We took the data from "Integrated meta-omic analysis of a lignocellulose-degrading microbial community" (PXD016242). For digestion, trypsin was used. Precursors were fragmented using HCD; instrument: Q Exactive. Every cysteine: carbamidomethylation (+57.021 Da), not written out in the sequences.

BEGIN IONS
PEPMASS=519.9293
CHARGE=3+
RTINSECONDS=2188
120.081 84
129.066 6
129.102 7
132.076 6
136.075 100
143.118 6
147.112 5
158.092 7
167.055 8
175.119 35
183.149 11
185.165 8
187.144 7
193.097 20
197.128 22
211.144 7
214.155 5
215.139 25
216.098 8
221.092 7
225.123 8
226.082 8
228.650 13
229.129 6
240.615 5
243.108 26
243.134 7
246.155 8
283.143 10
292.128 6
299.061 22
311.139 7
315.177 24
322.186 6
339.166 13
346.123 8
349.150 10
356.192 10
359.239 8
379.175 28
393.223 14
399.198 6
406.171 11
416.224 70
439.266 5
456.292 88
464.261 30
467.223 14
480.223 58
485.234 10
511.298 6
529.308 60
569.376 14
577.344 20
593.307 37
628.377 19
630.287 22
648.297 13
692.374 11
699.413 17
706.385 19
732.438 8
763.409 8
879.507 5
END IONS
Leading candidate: EINQYFAVLTGM[Oxidation]R
Probability correct: 99%
Modified residues: oxidation on M12; Theoretical neutral mass: 1556.7657 Da; Mass error: +0.2 ppm; Matched intensity: 63%; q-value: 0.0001; Protein: GMP synthase [glutamine-hydrolyzing] (guaA, A3DCD4); Organism: Acetivibrio thermocellus
Explained peaks:
175.119 → y_1
379.175 → y_3
480.223 → y_4
240.615 → y_4^2
593.307 → y_5
692.374 → y_6
763.409 → y_7
243.134 → b_2
485.234 → b_4
648.297 → b_5
158.092 → y_1-NH3
315.177 → y_3-CH4SO
416.224 → y_4-CH4SO
529.308 → y_5-CH4SO
628.377 → y_6-CH4SO
699.413 → y_7-CH4SO
225.123 → b_2-H2O
339.166 → b_3-H2O
467.223 → b_4-H2O
630.287 → b_5-H2O
215.139 → a_2
243.108 → int NQ
283.143 → int YF-CO
292.128 → int QY
311.139 → int YF
356.192 → int INQ
406.171 → int NQY
120.081 → immonium F
136.075 → immonium Y